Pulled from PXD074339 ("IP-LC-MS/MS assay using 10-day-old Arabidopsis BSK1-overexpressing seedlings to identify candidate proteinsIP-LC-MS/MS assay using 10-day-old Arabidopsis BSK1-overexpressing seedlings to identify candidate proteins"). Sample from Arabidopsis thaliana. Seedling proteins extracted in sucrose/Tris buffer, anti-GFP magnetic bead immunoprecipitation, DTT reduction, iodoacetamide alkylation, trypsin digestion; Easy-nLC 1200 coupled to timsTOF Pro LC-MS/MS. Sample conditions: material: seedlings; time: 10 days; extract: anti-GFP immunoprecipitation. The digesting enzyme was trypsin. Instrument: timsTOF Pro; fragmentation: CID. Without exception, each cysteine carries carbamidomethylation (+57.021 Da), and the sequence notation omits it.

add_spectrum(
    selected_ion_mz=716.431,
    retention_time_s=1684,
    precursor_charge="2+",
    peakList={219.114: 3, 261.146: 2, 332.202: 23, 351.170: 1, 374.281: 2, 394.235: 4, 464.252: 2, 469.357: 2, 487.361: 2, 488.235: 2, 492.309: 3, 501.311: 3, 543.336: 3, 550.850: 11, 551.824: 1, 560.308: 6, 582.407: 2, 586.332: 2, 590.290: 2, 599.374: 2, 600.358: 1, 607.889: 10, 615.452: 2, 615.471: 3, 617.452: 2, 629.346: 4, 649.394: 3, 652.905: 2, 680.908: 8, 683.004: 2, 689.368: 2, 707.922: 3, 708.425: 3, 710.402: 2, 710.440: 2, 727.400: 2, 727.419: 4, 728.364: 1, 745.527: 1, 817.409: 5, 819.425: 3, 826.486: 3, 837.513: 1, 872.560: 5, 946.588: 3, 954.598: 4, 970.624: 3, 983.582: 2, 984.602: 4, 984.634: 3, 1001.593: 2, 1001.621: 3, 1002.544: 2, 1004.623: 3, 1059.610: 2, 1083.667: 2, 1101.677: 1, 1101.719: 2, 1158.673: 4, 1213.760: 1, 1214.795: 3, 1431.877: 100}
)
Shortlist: {"AFLVEEQKIVKK": "very strong, 99%"}
Modifications: none | Elemental formula: C67H114N16O18 | Theoretical neutral mass: 1430.8497 Da | Matched intensity: 24% | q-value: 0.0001 | Measured neutral mass: 1430.847 Da | Order taken from the database: E6-Q7, V10-K12
Marked peaks:
  374.281 y3
  487.361 y4
  615.452 y5
  872.560 y7
  1001.593 y8
  501.311 y8(2+)
  1213.760 y10
  680.908 y11(2+)
  219.114 b2
  332.202 b3
  560.308 b5
  817.409 b7
  983.582 y8-H2O
  464.252 b8-H2O(2+)
  707.922 precursor-NH3(2+)
  708.425 precursor-NH3(2+) 13C